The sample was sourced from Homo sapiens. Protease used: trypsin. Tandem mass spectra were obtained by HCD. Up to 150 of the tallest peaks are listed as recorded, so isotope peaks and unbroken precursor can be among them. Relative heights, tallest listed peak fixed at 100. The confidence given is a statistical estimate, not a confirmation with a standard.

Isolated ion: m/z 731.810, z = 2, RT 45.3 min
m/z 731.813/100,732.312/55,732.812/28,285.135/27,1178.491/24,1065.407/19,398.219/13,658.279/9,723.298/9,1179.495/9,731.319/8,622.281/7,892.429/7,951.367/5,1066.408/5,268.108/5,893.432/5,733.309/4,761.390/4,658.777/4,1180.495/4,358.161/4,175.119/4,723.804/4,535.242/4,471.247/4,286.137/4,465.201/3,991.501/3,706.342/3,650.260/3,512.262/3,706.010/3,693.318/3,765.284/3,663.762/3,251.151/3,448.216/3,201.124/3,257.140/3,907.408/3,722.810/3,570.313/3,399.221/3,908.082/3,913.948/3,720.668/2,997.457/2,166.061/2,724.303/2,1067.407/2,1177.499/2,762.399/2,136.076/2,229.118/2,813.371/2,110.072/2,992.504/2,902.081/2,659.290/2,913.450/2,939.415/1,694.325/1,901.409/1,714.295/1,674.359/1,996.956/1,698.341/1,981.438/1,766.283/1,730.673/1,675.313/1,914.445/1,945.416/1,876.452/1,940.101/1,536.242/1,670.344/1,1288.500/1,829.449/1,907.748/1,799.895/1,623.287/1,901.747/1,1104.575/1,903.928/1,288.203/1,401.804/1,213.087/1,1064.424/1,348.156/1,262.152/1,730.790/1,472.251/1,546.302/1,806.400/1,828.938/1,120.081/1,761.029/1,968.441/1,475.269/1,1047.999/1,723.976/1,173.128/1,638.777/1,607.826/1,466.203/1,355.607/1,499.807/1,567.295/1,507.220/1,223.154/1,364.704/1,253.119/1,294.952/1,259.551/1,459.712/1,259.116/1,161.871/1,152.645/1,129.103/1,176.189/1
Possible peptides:
1) FHINWDN[+0.9840]NMDR: weak, 55%
2) FHINWDNN[+0.9840]MDR: weak, 45%
Protein match: Histone chaperone ASF1B (ASF1B, Q9NVP2)
Neutral mass: 1461.605 Da
Annotation (best match): 110.07 (imm(H)); 120.08 (imm(F)); 175.12 (y(1)); 223.15 (int. HI-CO); 251.15 (int. HI); 257.14 (a(2)); 285.14 (b(2)); 286.14 (b(2) isotope); 398.22 (b(3)); 399.22 (b(3) isotope); 512.26 (b(4)); 650.26 (y(5)); 658.28 (y(10)++); 658.78 (y(10)++ isotope); 670.34 (a(5)); 698.34 (b(5)); 722.81 (p-H2O++); 723.30 (p-NH3++); 723.80 (p-NH3++ isotope); 724.30 (p-NH3++ 2nd isotope); 731.81 (p++); 732.31 (p++ isotope); 732.81 (p++ 2nd isotope); 733.31 (p++ 3rd isotope); 765.28 (y(6)); 766.28 (y(6) isotope); 813.37 (b(6)); 951.37 (y(7)); 1065.41 (y(8)); 1066.41 (y(8) isotope); 1067.41 (y(8) 2nd isotope); 1178.49 (y(9)); 1179.50 (y(9) isotope); 1180.50 (y(9) 2nd isotope); 1288.50 (b(10))